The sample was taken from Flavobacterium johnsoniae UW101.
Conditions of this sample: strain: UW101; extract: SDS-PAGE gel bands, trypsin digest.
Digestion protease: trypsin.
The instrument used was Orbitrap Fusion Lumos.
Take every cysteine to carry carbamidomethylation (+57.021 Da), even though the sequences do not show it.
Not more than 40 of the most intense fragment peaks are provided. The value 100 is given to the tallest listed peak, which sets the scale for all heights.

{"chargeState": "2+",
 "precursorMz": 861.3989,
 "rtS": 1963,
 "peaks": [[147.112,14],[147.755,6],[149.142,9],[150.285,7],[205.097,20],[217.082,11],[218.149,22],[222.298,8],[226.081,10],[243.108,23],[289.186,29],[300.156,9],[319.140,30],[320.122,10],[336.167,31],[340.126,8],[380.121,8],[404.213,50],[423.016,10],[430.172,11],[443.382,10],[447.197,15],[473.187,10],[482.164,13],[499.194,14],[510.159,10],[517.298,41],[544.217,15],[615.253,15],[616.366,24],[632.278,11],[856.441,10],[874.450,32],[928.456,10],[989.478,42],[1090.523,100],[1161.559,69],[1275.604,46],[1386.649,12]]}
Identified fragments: 147.112 [y1]; 218.149 [y2]; 289.186 [y3]; 404.213 [y4]; 517.298 [y5]; 616.366 [y6]; 874.450 [y8]; 989.478 [y9]; 1090.523 [y10]; 1161.559 [y11]; 1275.604 [y12]; 205.097 [b2]; 319.140 [b3]; 447.197 [b4]; 632.278 [b6]; 856.441 [y8-H2O]; 430.172 [b4-NH3]; 544.217 [b5-NH3]; 615.253 [b6-NH3]; 217.082 [int TD]; 243.108 [int NQ]; 300.156 [int IDA]; 473.187 [int DEEV]
Candidate sequences: {"FGNQNATDEEVIDAAK": "very high"}
Modified residues: none; Explained intensity: 79%; Source protein: ABC transporter related (Fjoh_2200, A5FHT7); Measured neutral mass: 1720.783 Da; Order not shown by the fragments: F1-G2